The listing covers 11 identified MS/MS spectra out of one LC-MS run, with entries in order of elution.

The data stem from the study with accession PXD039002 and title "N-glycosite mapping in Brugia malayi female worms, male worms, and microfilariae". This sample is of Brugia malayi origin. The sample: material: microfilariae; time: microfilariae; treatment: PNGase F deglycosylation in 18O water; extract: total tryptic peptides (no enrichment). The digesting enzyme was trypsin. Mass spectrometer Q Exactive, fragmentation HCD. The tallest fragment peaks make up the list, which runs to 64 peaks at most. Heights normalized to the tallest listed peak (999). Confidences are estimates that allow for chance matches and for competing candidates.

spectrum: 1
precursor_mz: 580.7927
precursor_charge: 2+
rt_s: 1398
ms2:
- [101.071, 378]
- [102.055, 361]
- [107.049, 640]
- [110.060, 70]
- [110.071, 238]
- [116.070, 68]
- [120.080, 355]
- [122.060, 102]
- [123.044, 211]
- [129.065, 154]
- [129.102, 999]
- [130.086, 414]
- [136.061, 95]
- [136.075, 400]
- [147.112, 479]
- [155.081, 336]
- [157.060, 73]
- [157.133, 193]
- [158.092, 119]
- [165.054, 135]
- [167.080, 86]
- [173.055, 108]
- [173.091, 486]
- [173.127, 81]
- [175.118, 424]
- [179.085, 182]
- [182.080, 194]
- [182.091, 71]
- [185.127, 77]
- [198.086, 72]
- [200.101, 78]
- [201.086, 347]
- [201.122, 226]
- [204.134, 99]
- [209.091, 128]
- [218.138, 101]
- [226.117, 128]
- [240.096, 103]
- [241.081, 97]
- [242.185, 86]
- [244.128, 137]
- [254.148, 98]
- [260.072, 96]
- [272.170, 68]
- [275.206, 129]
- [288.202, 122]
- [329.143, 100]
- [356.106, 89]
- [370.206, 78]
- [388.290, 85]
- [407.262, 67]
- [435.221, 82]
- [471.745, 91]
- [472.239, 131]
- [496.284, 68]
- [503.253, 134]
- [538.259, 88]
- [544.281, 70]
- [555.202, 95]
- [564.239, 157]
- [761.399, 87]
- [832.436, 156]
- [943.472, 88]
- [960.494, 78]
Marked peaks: y1 at 147.112; y2 at 275.206; y3 at 388.290; y6 at 761.399; y7 at 832.436; y8 at 960.494; b2 at 201.086; b3 at 329.143; y1-H2O at 129.102; y1-NH3 at 130.086; y8-NH3 at 943.472; y8-H2O^2+ at 471.745; y8-NH3^2+ at 472.239; a2 at 173.091; Imm-Q at 101.071; Imm-E at 102.055
Possible identities:
  AEQAEEDLKK (confident)

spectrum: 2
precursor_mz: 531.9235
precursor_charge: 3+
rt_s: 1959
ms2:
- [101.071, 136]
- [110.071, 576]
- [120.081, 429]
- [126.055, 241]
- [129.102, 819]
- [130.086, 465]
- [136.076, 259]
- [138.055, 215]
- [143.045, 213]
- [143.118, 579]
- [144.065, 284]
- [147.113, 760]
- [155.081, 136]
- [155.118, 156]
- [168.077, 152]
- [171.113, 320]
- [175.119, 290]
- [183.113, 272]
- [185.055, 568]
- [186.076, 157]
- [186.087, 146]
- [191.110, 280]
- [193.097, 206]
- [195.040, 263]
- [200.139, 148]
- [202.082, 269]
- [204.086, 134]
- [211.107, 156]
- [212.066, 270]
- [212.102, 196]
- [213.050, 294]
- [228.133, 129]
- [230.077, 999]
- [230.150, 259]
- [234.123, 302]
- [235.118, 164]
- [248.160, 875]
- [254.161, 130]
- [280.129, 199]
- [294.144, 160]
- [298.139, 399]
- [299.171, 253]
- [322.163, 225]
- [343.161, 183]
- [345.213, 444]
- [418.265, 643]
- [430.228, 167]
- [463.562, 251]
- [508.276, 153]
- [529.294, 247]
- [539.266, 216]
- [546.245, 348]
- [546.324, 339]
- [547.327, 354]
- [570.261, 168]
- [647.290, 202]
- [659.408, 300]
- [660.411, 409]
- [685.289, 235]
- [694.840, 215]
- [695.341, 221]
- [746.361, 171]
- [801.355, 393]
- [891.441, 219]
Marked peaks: y1 at 147.113; y2 at 248.160; y3 at 345.213; y4 at 508.276; b2 at 254.161; b5 at 570.261; b6 at 685.289; y1-H2O at 129.102; y1-NH3 at 130.086; y2-H2O at 230.150; Imm-Y at 136.076
Possible identities:
  RPNSDDSSNLYPTK (confident)

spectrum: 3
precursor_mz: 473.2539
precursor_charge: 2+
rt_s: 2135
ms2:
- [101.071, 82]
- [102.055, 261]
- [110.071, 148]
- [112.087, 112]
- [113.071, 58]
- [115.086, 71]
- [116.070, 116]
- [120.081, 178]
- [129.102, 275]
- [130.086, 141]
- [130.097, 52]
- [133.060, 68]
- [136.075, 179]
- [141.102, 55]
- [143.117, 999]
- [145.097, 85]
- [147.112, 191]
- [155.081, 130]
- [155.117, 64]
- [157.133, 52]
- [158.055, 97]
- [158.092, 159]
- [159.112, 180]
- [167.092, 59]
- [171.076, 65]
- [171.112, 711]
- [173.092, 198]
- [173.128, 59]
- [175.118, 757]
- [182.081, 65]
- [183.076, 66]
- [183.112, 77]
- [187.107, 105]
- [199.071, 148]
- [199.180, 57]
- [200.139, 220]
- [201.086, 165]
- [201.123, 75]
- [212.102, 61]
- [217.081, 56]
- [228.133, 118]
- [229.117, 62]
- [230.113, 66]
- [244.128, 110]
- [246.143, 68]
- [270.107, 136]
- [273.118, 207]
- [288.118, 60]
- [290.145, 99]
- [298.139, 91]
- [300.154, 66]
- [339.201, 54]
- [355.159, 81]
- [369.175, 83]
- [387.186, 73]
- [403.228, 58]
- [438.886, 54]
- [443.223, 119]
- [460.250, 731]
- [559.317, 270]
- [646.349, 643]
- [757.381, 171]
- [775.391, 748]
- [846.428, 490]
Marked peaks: y1 at 175.118; y2 at 290.145; y3 at 403.228; y4 at 460.250; y5 at 559.317; y6 at 646.349; y7 at 775.391; y8 at 846.428; b2 at 171.112; b3 at 300.154; b4 at 387.186; y1-NH3 at 158.092; y2-NH3 at 273.118; y4-NH3 at 443.223; y7-H2O at 757.381; b4-H2O at 369.175; a2 at 143.117; int. SV-CO at 159.112; int. AE-CO at 173.092; int. AE-H2O at 183.076; int. SV at 187.107; int. ES-H2O at 199.071; int. AE at 201.086; int. ID-CO at 201.123; int. ES at 217.081; int. ID at 229.117; int. SVG at 244.128; int. AES-H2O at 270.107; int. AES at 288.118; Imm-E at 102.055; Imm-R-NH3 at 112.087
Possible identities:
  VAESVGIDR (confident)

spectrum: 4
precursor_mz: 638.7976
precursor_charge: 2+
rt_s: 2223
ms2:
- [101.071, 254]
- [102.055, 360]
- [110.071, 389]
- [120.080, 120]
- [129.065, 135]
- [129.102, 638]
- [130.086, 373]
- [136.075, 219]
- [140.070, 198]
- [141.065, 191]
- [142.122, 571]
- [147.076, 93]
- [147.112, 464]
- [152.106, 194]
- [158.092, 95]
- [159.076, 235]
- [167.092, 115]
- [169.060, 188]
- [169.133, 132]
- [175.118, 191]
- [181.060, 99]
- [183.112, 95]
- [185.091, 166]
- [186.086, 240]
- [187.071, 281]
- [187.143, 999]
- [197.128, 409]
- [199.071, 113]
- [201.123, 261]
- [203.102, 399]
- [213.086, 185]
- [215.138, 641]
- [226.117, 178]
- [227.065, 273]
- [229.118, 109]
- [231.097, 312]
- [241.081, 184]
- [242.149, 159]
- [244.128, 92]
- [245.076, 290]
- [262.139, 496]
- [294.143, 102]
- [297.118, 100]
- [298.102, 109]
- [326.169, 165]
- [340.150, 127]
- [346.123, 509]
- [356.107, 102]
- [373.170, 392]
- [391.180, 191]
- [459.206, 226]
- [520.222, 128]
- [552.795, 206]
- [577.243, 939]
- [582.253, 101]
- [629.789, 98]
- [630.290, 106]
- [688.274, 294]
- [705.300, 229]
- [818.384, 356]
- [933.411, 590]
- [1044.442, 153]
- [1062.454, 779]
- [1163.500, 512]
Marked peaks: y1 at 147.112; y2 at 262.139; y3 at 391.180; y4 at 520.222; y5 at 577.243; y6 at 705.300; y7 at 818.384; y8 at 933.411; y9 at 1062.454; y10 at 1163.500; y10^2+ at 582.253; b2 at 215.138; b4 at 459.206; y1-H2O at 129.102; y1-NH3 at 130.086; y2-H2O at 244.128; y3-H2O at 373.170; y6-NH3 at 688.274; y9-H2O at 1044.442; b2-H2O at 197.128; b3-H2O at 326.169; a2 at 187.143; prec-H2O^2+ at 629.789; int. QG-CO at 158.092; int. GE-CO at 159.076; int. GE-H2O at 169.060; int. QG at 186.086; int. GE at 187.071; int. DL-CO at 201.123; int. TE-CO at 203.102; int. TE-H2O at 213.086; int. ED-H2O at 227.065; int. DL at 229.118; int. TE at 231.097; int. LQ at 242.149; int. ED at 245.076; int. TED at 346.123; Imm-Q at 101.071; Imm-E at 102.055; prec-H2O^2+ isotope at 630.290
Possible identities:
  ITEDLQGEEDK (confident)

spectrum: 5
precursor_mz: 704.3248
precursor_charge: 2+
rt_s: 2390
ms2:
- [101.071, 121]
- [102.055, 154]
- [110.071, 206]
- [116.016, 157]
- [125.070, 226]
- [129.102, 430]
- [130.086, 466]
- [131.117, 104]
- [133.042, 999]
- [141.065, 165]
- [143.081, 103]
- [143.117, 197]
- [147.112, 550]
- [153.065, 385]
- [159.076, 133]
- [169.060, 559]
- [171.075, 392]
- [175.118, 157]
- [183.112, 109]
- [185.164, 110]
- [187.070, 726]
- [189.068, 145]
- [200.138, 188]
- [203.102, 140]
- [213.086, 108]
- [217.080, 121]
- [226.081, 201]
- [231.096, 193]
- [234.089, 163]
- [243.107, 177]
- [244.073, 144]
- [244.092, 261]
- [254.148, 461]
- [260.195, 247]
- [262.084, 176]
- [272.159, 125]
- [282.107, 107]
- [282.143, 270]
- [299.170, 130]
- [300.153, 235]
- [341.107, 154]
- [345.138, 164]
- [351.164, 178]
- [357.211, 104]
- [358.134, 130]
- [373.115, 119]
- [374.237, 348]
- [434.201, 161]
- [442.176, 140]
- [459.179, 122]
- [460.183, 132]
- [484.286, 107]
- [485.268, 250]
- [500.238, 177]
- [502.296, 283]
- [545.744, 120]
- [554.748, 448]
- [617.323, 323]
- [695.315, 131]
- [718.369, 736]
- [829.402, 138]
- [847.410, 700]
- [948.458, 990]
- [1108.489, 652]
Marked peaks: y1 at 147.112; y2 at 260.195; y3 at 374.237; y4 at 502.296; y5 at 617.323; y6 at 718.369; y7 at 847.410; y8 at 948.458; y9 at 1108.489; y9^2+ at 554.748; b2 at 187.070; b3 at 300.153; b4 at 460.183; y1-H2O at 129.102; y1-NH3 at 130.086; y3-NH3 at 357.211; y4-H2O at 484.286; y4-NH3 at 485.268; y7-H2O at 829.402; y9-H2O^2+ at 545.744; b2-H2O at 169.060; b3-H2O at 282.143; b4-H2O at 442.176; a1 at 102.055; a2 at 159.076; a3 at 272.159; prec-H2O^2+ at 695.315; int. TE-CO at 203.102; int. TE-H2O at 213.086; int. TD at 217.080; int. TE at 231.096; int. C[Carbamidomethyl]T-CO at 234.089; int. QN at 243.107; int. C[Carbamidomethyl]T-H2O at 244.073; int. DQ at 244.092; int. C[Carbamidomethyl]T at 262.084; int. TDQ at 345.138; int. DQN at 358.134; int. TDQN at 459.179; Imm-Q at 101.071; Imm-C(cam) at 133.042
Possible identities:
  EGIC[Carbamidomethyl]TETDQNIK (confident)

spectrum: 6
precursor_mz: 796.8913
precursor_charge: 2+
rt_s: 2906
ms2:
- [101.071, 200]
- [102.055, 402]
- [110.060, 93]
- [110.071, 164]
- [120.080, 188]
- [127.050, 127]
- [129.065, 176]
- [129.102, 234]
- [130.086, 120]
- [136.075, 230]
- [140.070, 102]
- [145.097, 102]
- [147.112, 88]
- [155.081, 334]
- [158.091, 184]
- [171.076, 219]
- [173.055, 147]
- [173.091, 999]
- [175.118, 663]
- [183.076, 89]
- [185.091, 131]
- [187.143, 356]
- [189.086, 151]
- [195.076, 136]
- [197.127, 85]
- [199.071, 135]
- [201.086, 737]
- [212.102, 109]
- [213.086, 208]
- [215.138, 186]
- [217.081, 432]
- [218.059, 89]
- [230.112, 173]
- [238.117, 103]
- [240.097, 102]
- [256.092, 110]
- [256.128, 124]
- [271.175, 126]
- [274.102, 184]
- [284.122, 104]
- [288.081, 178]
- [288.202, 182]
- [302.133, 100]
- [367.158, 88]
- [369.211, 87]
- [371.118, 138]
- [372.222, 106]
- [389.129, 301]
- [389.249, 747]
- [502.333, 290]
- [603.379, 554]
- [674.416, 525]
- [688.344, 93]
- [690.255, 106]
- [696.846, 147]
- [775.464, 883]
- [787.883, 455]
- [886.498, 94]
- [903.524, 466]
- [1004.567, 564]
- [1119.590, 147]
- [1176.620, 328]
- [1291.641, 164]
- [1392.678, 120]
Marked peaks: y1 at 175.118; y2 at 288.202; y3 at 389.249; y4 at 502.333; y5 at 603.379; y6 at 674.416; y7 at 775.464; y8 at 903.524; y9 at 1004.567; y10 at 1119.590; y11 at 1176.620; y12 at 1291.641; y13 at 1392.678; y13^2+ at 696.846; b2 at 201.086; b3 at 302.133; b7 at 690.255; y1-NH3 at 158.091; y2-NH3 at 271.175; y3-NH3 at 372.222; y8-NH3 at 886.498; b2-H2O at 183.076; b3-H2O at 284.122; a2 at 173.091; prec-H2O^2+ at 787.883; int. DG at 173.055; int. TI-CO at 187.143; int. TD-CO at 189.086; int. TI-H2O at 197.127; int. TD-H2O at 199.071; int. TQ-H2O at 212.102; int. TI at 215.138; int. TD at 217.081; int. TQ at 230.112; int. TDG-H2O at 256.092; int. TDG at 274.102; int. DGD at 288.081; int. TDGD at 389.129; Imm-Q at 101.071; Imm-E at 102.055
Possible identities:
  AETDGDTQTATITIR (confident)

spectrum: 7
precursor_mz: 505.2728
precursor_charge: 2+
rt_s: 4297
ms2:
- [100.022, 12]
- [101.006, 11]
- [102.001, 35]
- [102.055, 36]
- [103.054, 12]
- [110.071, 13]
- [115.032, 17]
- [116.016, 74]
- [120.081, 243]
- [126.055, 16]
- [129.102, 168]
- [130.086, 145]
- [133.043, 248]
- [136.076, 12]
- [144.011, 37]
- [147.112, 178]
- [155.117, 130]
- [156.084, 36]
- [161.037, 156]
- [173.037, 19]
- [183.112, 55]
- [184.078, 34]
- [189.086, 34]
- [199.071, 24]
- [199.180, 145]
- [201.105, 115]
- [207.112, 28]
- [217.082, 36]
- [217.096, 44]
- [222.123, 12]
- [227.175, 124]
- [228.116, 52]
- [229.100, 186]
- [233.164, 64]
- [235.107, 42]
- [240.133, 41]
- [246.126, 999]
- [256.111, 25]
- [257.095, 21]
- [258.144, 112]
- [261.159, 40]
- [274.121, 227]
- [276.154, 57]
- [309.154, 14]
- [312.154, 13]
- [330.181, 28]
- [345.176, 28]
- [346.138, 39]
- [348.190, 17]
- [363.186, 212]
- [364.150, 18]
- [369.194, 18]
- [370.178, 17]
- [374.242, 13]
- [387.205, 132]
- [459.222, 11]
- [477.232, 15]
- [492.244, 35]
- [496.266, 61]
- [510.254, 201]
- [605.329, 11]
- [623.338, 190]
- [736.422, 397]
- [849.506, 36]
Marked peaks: y1 at 147.112; y2 at 276.154; y3 at 363.186; y4 at 510.254; y5 at 623.338; y6 at 736.422; y7 at 849.506; b2 at 274.121; b3 at 387.205; y1-H2O at 129.102; y1-NH3 at 130.086; y2-H2O at 258.144; y3-H2O at 345.176; y4-H2O at 492.244; y5-H2O at 605.329; b2-H2O at 256.111; b3-H2O at 369.194; a1 at 133.043; a2 at 246.126; prec-H2O^2+ at 496.266; int. SE-CO at 189.086; int. SE-H2O at 199.071; int. LL-CO at 199.180; int. FS-CO at 207.112; int. SE at 217.082; int. FS-H2O at 217.096; int. LL at 227.175; int. LF-CO at 233.164; int. FS at 235.107; int. LF at 261.159; int. LFS-H2O at 330.181; int. FSE-H2O at 346.138; int. LFS at 348.190; int. FSE at 364.150; int. LLF at 374.242; int. LFSE at 477.232; Imm-E at 102.055; Imm-F at 120.081
Possible identities:
  C[Carbamidomethyl]LLLFSEK (confident)

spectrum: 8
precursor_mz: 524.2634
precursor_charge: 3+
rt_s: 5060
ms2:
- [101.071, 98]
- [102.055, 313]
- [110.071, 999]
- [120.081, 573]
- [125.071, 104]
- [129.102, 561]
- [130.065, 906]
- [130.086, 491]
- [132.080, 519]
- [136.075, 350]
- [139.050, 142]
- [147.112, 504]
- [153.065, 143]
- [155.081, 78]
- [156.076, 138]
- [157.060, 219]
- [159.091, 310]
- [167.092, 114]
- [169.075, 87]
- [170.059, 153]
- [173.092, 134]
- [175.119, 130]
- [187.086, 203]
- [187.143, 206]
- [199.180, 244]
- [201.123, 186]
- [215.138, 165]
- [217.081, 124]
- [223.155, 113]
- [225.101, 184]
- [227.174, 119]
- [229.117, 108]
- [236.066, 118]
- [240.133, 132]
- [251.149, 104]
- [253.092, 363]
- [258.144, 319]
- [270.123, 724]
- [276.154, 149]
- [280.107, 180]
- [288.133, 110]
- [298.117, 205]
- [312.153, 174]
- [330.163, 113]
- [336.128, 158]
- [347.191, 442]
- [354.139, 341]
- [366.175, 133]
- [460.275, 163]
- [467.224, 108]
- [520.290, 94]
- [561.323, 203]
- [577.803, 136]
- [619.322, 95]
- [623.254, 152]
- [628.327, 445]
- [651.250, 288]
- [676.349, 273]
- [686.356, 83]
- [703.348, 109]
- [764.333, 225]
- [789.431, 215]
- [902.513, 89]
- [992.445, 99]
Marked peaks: y1 at 147.112; y2 at 276.154; y3 at 347.191; y4 at 460.275; y5 at 561.323; y6 at 676.349; y7 at 789.431; y8 at 902.513; y9^2+ at 520.290; y10^2+ at 577.803; y11^2+ at 628.327; y1-H2O at 129.102; y1-NH3 at 130.086; y2-H2O at 258.144; y3-NH3 at 330.163; y11-H2O^2+ at 619.322; b2-H2O at 298.117; b5-H2O at 651.250; b6-H2O at 764.333; b8-H2O at 992.445; a1 at 102.055; a2 at 288.133; int. TI-CO at 187.143; int. LL-CO at 199.180; int. LD-CO at 201.123; int. TI at 215.138; int. TD at 217.081; int. HL-CO at 223.155; int. LL at 227.174; int. LD at 229.117; int. HL at 251.149; int. DH at 253.092; int. TDH-H2O at 336.128; int. TDH at 354.139; int. DHL at 366.175; int. TDHL at 467.224; Imm-H at 110.071; Imm-W at 159.091
Possible identities:
  EWTDHLLDTIAEK (confident)

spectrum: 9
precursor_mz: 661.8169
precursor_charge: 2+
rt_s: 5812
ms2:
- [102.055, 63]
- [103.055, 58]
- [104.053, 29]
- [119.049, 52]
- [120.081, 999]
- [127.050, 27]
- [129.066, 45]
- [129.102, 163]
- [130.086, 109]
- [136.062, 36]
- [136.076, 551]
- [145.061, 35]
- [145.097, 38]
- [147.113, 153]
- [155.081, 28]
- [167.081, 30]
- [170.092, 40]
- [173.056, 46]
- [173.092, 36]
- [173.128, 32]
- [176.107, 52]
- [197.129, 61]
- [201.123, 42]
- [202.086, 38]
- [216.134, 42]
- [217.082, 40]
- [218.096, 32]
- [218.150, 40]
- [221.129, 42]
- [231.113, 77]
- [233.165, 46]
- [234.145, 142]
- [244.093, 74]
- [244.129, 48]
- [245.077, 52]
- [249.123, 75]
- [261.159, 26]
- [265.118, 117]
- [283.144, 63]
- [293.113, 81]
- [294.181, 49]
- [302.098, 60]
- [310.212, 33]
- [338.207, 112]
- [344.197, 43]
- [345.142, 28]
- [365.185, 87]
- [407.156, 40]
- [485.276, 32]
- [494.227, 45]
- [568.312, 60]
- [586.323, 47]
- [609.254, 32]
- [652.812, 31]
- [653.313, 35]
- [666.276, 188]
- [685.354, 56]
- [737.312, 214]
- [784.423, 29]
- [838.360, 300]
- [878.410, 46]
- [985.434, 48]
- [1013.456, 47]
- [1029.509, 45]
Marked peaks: y1 at 147.113; y2 at 234.145; y3 at 365.185; y4 at 494.227; y5 at 609.254; y6 at 666.276; y7 at 737.312; y8 at 838.360; y9 at 985.434; b3 at 338.207; b4 at 485.276; b5 at 586.323; y1-H2O at 129.102; y1-NH3 at 130.086; y2-H2O at 216.134; b5-H2O at 568.312; a2 at 197.129; a3 at 310.212; prec-H2O^2+ at 652.812; int. AG at 129.066; int. GD-CO at 145.061; int. TA-CO at 145.097; int. TA-H2O at 155.081; int. GD at 173.056; int. TA at 173.092; int. DE-CO at 217.082; int. FT-CO at 221.129; int. FT-H2O at 231.113; int. LF-CO at 233.165; int. AGD at 244.093; int. DE at 245.077; int. FT at 249.123; int. LF at 261.159; int. GDE at 302.098; int. TAGD at 345.142; Imm-E at 102.055; Imm-M at 104.053; Imm-F at 120.081; prec-H2O^2+ isotope at 653.313
Possible identities:
  [Gln->pyro-Glu]-QLLFTAGDEMSK (confident)
Another precursor seems to contribute: YENMVYDIFK [z=2] - b2 at 293.113; y2 at 294.181; b3 at 407.156; y5 at 685.354; y6 at 784.423; y8 at 1029.509

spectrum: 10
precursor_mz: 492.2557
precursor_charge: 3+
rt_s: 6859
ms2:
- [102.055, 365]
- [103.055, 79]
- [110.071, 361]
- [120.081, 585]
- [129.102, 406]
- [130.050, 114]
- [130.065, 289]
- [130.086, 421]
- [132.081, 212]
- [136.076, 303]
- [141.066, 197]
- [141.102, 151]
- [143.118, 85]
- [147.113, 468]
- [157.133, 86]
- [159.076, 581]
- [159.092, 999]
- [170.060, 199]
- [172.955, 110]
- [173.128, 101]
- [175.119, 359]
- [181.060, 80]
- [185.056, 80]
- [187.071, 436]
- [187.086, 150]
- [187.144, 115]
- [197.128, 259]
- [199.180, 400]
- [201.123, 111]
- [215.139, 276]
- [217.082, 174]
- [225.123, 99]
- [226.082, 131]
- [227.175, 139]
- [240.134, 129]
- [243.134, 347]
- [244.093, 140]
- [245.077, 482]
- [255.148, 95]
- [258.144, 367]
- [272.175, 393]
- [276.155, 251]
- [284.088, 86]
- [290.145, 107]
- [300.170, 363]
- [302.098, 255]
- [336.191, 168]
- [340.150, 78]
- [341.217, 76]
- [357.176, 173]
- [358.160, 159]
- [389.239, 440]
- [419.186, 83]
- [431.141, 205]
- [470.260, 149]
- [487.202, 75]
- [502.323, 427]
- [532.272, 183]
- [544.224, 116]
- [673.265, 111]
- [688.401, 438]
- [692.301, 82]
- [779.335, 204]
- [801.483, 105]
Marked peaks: y1 at 175.119; y2 at 290.145; y3 at 419.186; y4 at 532.272; y5 at 692.301; y6 at 779.335; b2 at 227.175; b3 at 341.217; b4 at 470.260; a2 at 199.180; Imm-E at 102.055
Possible identities:
  LINELISC[Carbamidomethyl]LEDR (fairly confident)
Another precursor seems to contribute: DADELEIWILEK [z=3] - y1 at 147.113; b2 at 187.071; y2 at 276.155; b3 at 302.098; y3 at 389.239; b4 at 431.141; y4 at 502.323; b5 at 544.224; b6 at 673.265; y5 at 688.401; y6 at 801.483

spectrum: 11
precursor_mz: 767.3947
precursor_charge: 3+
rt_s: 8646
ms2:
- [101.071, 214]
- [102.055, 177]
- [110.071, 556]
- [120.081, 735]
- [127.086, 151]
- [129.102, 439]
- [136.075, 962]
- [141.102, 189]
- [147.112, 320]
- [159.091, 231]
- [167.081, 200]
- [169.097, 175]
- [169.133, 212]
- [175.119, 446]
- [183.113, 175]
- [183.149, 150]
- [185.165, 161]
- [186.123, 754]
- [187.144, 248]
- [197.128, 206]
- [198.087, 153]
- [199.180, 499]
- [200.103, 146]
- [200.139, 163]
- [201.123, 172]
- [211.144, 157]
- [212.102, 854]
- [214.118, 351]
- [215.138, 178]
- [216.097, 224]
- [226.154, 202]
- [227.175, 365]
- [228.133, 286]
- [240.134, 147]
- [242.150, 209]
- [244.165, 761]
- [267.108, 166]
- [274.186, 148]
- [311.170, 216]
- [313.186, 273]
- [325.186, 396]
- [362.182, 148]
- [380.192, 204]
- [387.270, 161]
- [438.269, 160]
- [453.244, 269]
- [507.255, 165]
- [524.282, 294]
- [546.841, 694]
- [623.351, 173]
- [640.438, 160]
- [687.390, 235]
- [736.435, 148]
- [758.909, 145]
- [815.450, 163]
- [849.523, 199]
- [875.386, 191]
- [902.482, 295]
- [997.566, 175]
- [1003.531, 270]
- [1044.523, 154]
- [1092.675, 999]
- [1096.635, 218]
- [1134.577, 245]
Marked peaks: y1 at 175.119; y2 at 274.186; y3 at 387.270; y5 at 687.390; y6 at 815.450; y7 at 902.482; y8 at 1003.531; b2 at 214.118; b3 at 313.186; b10 at 1134.577; a2 at 186.123; int. LEH-H2O at 362.182; int. LEH at 380.192; Imm-Q at 101.071; Imm-E at 102.055; Imm-H at 110.071; Imm-Y at 136.075; Imm-W at 159.091
Possible identities:
  NVVLEHLEEAYTSQNWLVR (confident)
Another precursor seems to contribute: LLAGVTISQGGVLPNIQAVLLPK [z=3] - y1 at 147.112; b2 at 227.175; y2 at 244.165; y6 at 640.438; b11 at 997.566; y10 at 1092.675; b12 at 1096.635